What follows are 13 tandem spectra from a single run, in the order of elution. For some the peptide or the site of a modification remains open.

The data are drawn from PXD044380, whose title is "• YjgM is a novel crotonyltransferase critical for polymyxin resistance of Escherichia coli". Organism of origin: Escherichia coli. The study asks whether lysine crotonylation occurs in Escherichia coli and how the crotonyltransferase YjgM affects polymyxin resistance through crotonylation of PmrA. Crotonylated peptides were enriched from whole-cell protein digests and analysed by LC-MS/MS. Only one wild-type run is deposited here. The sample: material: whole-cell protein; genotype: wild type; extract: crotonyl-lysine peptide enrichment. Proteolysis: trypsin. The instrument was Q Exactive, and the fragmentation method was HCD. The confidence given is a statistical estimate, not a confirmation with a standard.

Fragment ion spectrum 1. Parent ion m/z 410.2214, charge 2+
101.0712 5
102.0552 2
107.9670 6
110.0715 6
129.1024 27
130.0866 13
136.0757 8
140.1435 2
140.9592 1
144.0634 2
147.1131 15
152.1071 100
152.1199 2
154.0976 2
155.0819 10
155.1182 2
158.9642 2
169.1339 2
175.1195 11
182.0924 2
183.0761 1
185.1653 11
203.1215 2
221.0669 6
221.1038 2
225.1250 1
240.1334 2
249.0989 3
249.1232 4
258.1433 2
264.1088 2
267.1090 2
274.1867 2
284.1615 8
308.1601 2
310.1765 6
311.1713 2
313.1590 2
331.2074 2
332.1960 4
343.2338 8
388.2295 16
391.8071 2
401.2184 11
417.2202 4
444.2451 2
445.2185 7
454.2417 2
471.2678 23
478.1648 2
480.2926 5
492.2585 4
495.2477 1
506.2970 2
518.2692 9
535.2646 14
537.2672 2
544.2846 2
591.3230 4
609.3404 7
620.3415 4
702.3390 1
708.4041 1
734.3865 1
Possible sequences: unassigned

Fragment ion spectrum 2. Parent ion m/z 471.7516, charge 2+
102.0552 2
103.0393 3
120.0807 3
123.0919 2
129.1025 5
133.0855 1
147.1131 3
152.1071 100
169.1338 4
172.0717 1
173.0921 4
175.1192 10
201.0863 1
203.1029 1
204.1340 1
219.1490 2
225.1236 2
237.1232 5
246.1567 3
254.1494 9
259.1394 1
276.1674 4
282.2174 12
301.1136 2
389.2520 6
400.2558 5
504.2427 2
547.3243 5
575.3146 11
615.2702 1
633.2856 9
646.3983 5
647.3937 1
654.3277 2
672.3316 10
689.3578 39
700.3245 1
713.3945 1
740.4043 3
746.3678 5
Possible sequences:
1) GK(cr)NGELTR | 0.80
Fragment assignments: {"175.12": "y1", "276.17": "y2", "389.25": "y3", "575.31": "y5", "689.36": "y6", "254.15": "b2", "259.14": "y2-NH3", "672.33": "y6-NH3", "237.12": "b2-NH3", "301.11": "NGE internal", "102.06": "immonium E"}

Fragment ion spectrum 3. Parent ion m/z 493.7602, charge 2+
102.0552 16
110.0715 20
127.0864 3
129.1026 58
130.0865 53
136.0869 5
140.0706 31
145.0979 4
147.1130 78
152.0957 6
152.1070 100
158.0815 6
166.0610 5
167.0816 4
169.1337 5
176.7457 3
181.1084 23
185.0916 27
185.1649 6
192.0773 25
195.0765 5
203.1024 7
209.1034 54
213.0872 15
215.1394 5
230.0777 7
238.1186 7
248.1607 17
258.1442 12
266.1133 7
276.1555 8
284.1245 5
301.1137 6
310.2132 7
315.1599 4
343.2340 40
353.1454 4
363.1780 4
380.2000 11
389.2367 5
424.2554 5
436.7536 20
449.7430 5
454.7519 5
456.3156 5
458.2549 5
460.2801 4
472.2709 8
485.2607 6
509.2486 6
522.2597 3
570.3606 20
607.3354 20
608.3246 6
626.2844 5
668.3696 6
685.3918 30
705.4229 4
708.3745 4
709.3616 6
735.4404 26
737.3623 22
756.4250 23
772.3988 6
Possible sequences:
1) ETADNLK(cr)K | 0.98
Mods: crotonylation on K7 | Chemical formula: C42H71N11O16 | Theoretical neutral mass: 985.5080 Da | Precursor mass error: -2.2 ppm | Intensity explained: 38% | Bonds covered: 6 of 7 | Order not shown by the fragments: E1-T2
Fragment assignments: {"147.11": "y1", "343.23": "y2", "456.32": "y3", "570.36": "y4", "685.39": "y5", "756.43": "y6", "129.10": "y1-H2O", "130.09": "y1-NH3", "213.09": "b2-H2O", "284.12": "b3-H2O", "626.28": "b6-H2O", "102.06": "a1", "203.10": "a2", "301.11": "ADN internal", "424.26": "NLK(cr) internal"}

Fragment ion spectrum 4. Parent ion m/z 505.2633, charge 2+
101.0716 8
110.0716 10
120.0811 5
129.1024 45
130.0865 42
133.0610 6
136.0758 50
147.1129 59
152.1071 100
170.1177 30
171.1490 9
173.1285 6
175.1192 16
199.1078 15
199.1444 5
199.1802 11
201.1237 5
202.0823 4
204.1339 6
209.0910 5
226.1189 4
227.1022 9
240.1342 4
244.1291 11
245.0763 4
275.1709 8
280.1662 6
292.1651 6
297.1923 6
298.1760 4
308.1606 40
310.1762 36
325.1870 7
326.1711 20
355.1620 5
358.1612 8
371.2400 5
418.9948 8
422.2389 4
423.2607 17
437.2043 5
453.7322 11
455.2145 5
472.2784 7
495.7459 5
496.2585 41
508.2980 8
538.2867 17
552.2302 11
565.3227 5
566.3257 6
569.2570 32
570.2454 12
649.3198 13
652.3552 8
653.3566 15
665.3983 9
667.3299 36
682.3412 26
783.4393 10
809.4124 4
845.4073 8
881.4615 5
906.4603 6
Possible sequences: none found

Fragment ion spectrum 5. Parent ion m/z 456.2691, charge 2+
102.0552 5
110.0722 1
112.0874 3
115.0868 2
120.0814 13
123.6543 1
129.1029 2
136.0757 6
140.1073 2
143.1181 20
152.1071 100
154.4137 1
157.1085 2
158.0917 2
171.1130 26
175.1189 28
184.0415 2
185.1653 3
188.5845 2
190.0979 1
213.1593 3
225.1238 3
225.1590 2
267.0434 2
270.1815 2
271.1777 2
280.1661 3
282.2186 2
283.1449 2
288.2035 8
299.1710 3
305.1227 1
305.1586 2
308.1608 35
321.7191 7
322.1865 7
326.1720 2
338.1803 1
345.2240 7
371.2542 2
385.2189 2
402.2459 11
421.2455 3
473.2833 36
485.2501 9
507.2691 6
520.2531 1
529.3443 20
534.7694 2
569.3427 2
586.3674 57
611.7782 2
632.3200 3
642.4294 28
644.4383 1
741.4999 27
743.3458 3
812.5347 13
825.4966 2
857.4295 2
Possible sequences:
1) EK(cr)LANLR | 0.95
Mods: crotonylation on K2 | Chemical formula: C40H70N12O12 | Theoretical neutral mass: 910.5236 Da | Precursor mass error: +0.0 ppm | Intensity explained: 36% | Bonds covered: 5 of 6 | Order not shown by the fragments: E1-K2
Fragment assignments: {"175.12": "y1", "288.20": "y2", "402.25": "y3", "473.28": "y4", "586.37": "y5", "326.17": "b2", "157.11": "y1-H2O", "158.09": "y1-NH3", "271.18": "y2-NH3", "385.22": "y3-NH3", "569.34": "y5-NH3", "308.16": "b2-H2O", "421.25": "b3-H2O", "102.06": "a1", "299.17": "LAN internal", "112.09": "immonium R-NH3"}

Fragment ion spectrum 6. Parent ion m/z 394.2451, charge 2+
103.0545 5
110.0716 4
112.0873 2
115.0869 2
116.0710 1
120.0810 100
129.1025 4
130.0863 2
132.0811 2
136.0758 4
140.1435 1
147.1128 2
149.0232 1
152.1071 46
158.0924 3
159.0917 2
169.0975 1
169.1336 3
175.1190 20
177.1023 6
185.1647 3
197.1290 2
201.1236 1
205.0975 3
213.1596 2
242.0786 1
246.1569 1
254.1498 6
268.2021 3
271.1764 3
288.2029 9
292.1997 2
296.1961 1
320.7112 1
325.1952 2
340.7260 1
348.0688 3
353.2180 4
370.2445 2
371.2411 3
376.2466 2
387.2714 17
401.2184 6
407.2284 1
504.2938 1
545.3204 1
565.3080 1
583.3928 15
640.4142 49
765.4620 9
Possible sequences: unassigned

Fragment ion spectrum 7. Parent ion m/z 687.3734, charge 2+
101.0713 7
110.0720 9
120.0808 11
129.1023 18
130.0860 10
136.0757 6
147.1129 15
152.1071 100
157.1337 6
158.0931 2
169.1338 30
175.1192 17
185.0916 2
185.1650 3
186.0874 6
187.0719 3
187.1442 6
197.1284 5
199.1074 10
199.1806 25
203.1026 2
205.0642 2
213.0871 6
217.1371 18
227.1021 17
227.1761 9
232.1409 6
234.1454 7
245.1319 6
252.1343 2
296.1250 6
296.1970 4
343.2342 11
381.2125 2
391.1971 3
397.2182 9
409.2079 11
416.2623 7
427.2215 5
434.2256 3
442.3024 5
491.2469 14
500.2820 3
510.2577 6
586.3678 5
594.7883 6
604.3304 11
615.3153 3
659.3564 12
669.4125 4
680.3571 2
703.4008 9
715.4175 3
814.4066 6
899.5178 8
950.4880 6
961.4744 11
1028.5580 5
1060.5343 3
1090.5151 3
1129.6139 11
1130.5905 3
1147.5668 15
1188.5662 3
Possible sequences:
1) LLSDTEC(cam)LVK(cr)K | 0.90
Mods: carbamidomethylation on C7 and crotonylation on K10 | Chemical formula: C60H104N14O20S | Theoretical neutral mass: 1372.7272 Da | Precursor mass error: +3.7 ppm | Intensity explained: 20% | Bonds covered: 6 of 10 | Order not shown by the fragments: D4-E6, C7-L8
Fragment assignments: {"147.11": "y1", "343.23": "y2", "442.30": "y3", "715.42": "y5", "1060.53": "y8", "1147.57": "y9", "227.18": "b2", "129.10": "y1-H2O", "130.09": "y1-NH3", "296.20": "b3-H2O", "199.18": "a2"}

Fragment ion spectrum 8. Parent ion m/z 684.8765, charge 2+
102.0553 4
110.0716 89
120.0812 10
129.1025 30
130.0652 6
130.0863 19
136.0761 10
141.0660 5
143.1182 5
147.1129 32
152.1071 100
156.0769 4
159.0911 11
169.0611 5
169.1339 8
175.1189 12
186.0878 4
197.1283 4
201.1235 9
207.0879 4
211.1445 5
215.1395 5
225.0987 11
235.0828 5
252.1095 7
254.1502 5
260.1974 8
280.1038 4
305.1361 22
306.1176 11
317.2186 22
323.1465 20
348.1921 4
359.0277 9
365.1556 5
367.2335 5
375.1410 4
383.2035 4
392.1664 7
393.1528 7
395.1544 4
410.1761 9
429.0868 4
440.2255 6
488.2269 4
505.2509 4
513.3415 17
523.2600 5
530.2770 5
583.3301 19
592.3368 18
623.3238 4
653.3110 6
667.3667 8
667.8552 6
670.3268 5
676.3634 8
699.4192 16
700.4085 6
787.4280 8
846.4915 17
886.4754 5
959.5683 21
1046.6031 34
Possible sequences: no peptide assigned

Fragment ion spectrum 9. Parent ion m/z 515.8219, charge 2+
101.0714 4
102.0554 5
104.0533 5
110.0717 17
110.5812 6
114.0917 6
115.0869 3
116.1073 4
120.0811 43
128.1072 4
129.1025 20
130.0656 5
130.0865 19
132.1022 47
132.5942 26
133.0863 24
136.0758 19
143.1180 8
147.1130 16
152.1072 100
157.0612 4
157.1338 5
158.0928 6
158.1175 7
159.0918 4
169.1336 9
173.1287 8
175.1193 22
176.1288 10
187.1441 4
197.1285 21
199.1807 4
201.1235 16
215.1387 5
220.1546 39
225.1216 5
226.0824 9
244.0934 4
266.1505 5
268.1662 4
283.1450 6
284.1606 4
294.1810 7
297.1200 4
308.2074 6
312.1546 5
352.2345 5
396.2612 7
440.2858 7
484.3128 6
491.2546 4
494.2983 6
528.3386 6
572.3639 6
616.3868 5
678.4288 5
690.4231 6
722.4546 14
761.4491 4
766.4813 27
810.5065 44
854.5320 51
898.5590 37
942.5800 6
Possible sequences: not identified

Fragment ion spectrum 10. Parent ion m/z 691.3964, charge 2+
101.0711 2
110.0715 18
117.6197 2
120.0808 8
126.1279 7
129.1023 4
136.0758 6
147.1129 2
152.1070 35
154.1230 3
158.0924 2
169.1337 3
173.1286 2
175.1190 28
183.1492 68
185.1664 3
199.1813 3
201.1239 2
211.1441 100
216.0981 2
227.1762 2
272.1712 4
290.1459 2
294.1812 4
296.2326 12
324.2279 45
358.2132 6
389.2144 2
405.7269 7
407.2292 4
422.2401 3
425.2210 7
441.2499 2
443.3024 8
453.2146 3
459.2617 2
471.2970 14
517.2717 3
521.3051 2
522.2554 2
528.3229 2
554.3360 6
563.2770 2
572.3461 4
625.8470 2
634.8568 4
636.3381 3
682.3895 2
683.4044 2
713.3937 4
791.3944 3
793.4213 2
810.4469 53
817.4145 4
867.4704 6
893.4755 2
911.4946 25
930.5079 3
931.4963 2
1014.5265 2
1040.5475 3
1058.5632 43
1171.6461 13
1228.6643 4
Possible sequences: no peptide assigned

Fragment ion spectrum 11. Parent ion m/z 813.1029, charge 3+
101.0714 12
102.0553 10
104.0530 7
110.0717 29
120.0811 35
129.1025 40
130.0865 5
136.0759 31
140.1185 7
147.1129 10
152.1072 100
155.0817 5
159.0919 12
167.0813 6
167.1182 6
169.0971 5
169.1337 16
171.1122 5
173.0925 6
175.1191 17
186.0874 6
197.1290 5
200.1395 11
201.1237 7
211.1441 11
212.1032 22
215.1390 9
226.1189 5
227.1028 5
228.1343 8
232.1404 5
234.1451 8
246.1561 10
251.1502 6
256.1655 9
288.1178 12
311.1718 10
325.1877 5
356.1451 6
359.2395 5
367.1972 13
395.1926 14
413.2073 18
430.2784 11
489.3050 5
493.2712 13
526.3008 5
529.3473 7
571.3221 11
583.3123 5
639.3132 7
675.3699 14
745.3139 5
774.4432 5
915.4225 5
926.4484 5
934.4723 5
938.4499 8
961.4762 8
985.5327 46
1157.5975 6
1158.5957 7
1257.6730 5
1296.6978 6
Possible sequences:
1) TPSMEQAIGLLSGGNQQK(cr)VAIAR | 0.90
Mods: crotonylation on K18 | Chemical formula: C104H177N31O34S | Theoretical neutral mass: 2436.2795 Da | Precursor mass error: +3.0 ppm | Intensity explained: 13% | Bonds covered: 8 of 22 | Order not shown by the fragments: T1-A7, I8-G9, S12-K18
Fragment assignments: {"175.12": "y1", "246.16": "y2", "359.24": "y3", "430.28": "y4", "529.35": "y5", "1296.70": "y12", "745.31": "b7", "915.42": "b9", "171.11": "a2", "101.07": "immonium Q", "102.06": "immonium E", "104.05": "immonium M"}

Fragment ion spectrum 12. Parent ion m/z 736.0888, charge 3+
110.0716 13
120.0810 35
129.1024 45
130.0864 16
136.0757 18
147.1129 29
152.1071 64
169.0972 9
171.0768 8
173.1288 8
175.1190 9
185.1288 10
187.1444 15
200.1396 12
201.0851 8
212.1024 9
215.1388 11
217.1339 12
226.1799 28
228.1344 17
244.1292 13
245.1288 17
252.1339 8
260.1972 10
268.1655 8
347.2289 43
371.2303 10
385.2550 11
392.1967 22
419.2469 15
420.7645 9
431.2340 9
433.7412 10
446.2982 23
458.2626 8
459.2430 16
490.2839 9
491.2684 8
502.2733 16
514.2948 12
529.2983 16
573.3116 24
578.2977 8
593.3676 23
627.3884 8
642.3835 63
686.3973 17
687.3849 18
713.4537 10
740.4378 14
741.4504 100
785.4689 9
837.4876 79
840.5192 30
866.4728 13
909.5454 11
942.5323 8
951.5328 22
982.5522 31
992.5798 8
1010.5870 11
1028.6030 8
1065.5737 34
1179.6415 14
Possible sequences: no confident match

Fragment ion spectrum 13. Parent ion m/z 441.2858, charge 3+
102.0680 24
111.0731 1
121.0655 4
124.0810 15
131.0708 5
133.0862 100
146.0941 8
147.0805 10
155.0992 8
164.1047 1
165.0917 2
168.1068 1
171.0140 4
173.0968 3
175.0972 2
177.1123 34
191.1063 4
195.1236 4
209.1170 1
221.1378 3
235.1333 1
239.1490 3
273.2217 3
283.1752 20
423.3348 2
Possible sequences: none found